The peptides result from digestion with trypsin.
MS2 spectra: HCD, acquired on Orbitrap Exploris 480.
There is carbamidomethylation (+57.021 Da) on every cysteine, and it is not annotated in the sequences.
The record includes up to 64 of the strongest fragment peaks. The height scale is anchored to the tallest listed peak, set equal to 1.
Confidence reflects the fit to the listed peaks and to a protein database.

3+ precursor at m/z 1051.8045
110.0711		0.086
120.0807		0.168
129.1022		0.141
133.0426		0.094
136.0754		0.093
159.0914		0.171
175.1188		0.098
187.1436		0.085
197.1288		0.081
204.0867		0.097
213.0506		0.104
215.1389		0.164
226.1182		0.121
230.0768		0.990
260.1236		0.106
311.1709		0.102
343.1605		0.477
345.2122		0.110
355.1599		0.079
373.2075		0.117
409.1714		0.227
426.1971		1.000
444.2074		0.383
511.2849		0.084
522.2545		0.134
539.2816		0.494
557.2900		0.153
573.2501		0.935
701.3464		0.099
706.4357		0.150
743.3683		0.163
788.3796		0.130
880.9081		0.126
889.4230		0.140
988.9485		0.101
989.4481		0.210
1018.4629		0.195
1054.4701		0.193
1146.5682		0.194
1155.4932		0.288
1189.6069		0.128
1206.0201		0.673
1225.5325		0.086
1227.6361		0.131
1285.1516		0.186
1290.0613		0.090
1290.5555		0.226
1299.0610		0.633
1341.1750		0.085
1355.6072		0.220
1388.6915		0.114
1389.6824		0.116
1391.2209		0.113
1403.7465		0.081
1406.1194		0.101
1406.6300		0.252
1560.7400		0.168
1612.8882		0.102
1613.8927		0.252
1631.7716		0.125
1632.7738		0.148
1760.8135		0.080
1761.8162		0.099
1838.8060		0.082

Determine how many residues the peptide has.
It contains 29 residues.

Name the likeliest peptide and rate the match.
DNLTLWTSDMTDEAGDEIKETSKPEGAAE
Match probability: 0.99
Other contenders: none

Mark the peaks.
  159.0914 immonium W
  187.1436 internal LT-CO
  197.1288 internal LT-H2O
  213.0506 b(2)-NH3
  215.1389 internal LT
  230.0768 b(2)
  343.1605 b(3)
  355.1599 internal PEGA
  426.1971 b(4)-H2O
  444.2074 b(4)
  539.2816 b(5)-H2O
  557.2900 b(5)
  573.2501 y(6)
  701.3464 y(7)
  743.3683 b(6)
  788.3796 y(8)
  880.9081 y(17)^2
  889.4230 y(9)
  988.9485 y(19)^2
  989.4481 y(19)^2+i
  1018.4629 y(10)
  1054.4701 y(20)^2
  1146.5682 y(11)
  1155.4932 y(22)^2
  1206.0201 y(23)^2
  1290.0613 y(24)-H2O^2
  1290.5555 y(24)-NH3^2
  1299.0610 y(24)^2
  1355.6072 y(25)^2
  1388.6915 y(13)
  1406.1194 y(26)^2
  1406.6300 y(26)^2+i
  1560.7400 y(15)
  1631.7716 y(16)
  1632.7738 y(16)+i
  1760.8135 y(17)
  1761.8162 y(17)+i

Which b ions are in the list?
b2, b3, b4, b5 and b6.

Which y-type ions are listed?
y6, y7, y8, y9, y10, y11, y13, y15, y16, y17, y19, y20, y22, y23, y24, y25 and y26.